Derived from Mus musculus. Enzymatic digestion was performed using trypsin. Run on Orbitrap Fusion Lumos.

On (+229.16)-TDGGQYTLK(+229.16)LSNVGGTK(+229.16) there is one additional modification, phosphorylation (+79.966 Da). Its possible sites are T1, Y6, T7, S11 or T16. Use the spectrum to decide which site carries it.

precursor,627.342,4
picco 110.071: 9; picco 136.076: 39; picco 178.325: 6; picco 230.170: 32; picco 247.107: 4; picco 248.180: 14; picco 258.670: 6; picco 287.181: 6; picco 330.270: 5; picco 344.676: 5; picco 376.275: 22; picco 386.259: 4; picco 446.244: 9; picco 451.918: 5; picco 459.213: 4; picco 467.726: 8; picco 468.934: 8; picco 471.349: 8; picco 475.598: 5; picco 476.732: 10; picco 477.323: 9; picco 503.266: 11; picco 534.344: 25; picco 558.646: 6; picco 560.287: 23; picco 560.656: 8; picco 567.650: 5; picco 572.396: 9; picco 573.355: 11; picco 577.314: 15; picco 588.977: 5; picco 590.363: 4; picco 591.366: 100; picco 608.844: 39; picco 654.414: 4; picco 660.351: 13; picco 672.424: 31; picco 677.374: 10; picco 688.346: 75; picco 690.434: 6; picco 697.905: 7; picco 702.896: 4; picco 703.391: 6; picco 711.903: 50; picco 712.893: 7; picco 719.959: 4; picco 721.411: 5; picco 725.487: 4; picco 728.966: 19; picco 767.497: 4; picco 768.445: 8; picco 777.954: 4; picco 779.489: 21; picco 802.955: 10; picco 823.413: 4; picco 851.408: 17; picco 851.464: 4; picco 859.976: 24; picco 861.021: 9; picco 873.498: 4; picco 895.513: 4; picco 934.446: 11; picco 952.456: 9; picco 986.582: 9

For b9++ at 711.903, b10++ at 768.445 and b7 at 952.456, S11 gives a match and placement on T7 gives none. Evidence: b9++ at 711.903, b6 at 851.408 and b7 at 952.456. Fits S11. Does not fit Y6. S11 fits y2 at 477.323, y3 at 534.344 and y4 at 591.366; the alternative, T16, fails to. S11 is the modified position, so the peptide reads (+229.16)-TDGGQYTLK(+229.16)LS(+79.97)NVGGTK(+229.16).

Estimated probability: 99%
Peak annotations: imm. Y 136.08, intact tag 230.17, y3-H2O++ 258.67, y4-H2O++ 287.18, y1 376.28, b2 446.24, internal LK(+229.16) 471.35, y2 477.32, b3 503.27, y3 534.34, b4 560.29, internal TLK(+229.16) 572.40, y4-H2O 573.36, y4 591.37, a5 660.35, y5-H2O 672.42, b5 688.35, y5 690.43, b9-H2O++ 702.90, b9-NH3++ 703.39, b9++ 711.90, y9-NH3++ 712.89, y9++ 721.41, y10-H3PO4++ 728.97, b10++ 768.45, y10++ 777.95, y11-H3PO4++ 779.49, b11-H3PO4++ 802.96, a6 823.41, b6 851.41, b12-H3PO4++ 859.98, y12-H3PO4++ 861.02, y7-H3PO4 873.50, b7-H2O 934.45, b7 952.46, y8-H3PO4 986.58